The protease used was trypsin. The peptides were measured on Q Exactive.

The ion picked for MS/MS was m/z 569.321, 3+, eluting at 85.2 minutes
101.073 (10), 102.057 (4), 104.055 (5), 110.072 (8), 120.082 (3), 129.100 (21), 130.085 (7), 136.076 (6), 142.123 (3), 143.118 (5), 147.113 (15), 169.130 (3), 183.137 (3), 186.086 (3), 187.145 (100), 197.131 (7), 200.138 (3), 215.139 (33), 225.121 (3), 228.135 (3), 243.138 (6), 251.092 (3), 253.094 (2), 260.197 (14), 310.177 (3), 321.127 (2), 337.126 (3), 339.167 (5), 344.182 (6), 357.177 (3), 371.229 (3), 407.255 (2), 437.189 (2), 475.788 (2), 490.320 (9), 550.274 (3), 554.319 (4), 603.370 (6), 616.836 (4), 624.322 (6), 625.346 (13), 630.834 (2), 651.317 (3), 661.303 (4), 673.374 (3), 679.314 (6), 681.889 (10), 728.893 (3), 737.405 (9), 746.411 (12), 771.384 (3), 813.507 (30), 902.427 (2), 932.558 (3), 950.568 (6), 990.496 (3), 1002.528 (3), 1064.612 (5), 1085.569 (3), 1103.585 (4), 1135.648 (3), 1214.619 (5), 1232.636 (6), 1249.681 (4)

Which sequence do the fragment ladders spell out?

The uncharged mass of the precursor at m/z 569.321 (3+) is 1704.941 Da.

The y ions, taken from the C-terminus, build up from water plus a proton (19.018):
y1 147.113: +128.095 = K
y2 260.197: +113.084 = L/I
y(n) 603.370: +343.173 = residues left unassigned
y(n) 813.507: +210.137 = perhaps L/I + P (order unknown)
y(n) 950.568: +137.061 = H
y(n) 1064.612: +114.044 = N
y(n) 1135.648: +71.036 = A
y(n) 1249.681: +114.033 = N
Interval from the last y ion to the full peptide (MH+): 456.27 = residues left unassigned

b series, reading in from the N-terminus, initial value a proton (1.007):
b2 215.139: +214.132 = perhaps L/I + T (order unknown)
b3 344.182: +129.043 = E
b(n) 990.496: +646.314 = residues left unassigned
b(n) 1103.585: +113.089 = L/I

The complement of y 1249.681 lies 113.09 from b 344.182: L/I
The complement of y 813.507 lies 97.05 from b 990.496: P

Combined: <gap 214.132>ELNANHPL<gap 343.173>LK. These steps give only the mass of each gap. Leu and Ile weigh the same, so both are written L.

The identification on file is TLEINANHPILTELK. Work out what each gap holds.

The gap of 214.132 is TL, calculated 214.132.
The gap of 343.173 is LTE, calculated 343.174.
Its calculated mass is 1704.941 Da, and the precursor gives 1704.941.

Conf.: near certain
Peak labels: imm H = 110.072 | y1-NH3 = 130.085 | y1 = 147.113 | internal NA = 186.086 | a2 = 187.145 | b2-H2O = 197.131 | internal IN-CO = 200.138 | b2 = 215.139 | internal IN = 228.135 | y2 = 260.197 | internal EIN-H2O = 339.167 | b3 = 344.182 | internal EIN = 357.177 | y3-H2O = 371.229 | y7++ = 407.255 | internal NANH = 437.189 | y8++ = 475.788 | internal PILTE = 554.319 | y5 = 603.370 | y11-NH3++ = 616.836 | y11++ = 625.346 | y12-NH3++ = 673.374 | y12++ = 681.889 | y13-H2O++ = 737.405 | y13++ = 746.411 | y7 = 813.507 | y8-H2O = 932.558 | y8 = 950.568 | b9 = 990.496 | y9 = 1064.612 | b10-H2O = 1085.569 | b10 = 1103.585 | y10 = 1135.648 | y11 = 1249.681